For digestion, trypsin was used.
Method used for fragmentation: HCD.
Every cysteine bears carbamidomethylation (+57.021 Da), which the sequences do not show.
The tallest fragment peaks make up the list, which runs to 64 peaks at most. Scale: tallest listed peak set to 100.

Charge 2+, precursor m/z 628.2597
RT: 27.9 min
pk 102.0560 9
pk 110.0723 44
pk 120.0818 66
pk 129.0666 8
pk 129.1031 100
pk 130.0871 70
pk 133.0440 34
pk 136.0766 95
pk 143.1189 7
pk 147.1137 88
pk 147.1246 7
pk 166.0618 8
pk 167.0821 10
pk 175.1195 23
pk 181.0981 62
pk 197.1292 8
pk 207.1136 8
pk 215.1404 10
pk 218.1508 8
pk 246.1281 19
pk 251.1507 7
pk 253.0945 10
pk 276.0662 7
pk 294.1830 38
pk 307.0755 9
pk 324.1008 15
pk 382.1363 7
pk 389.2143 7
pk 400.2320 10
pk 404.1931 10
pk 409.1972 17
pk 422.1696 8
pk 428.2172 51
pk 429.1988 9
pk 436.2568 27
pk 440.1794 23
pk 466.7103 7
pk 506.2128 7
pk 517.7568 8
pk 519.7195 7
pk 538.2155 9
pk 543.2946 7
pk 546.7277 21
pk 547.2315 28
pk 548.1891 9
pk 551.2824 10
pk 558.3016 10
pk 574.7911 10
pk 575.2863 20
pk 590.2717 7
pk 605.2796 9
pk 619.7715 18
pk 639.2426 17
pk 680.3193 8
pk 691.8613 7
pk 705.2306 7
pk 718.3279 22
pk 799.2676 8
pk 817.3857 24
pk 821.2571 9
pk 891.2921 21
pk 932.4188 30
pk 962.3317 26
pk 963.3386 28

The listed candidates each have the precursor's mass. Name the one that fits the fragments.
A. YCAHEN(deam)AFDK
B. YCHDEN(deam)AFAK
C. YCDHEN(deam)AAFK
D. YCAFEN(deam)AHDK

Candidate C. Series b and y, matched ions: 5 for A, 11 for B, 14 for C and 5 for D.

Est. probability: 99%
Ion assignments: y1 (147.1137); y2 (294.1830); y4 (436.2568); y5 (551.2824); y6 (680.3193); y7 (817.3857); y7^2+ (409.1972); y8 (932.4188); y8^2+ (466.7103); y9^2+ (546.7277); b2 (324.1008); b5 (705.2306); b7 (891.2921); b8 (962.3317); y1-H2O (129.1031); y1-NH3 (130.0871); y9-NH3^2+ (538.2155); internal DH (253.0945); internal CD (276.0662); internal DHE (382.1363); Imm-E (102.0560); Imm-H (110.0723); Imm-F (120.0818); Imm-C(cam) (133.0440); Imm-Y (136.0766); y9^2+ isotope (547.2315); b8 isotope (963.3386)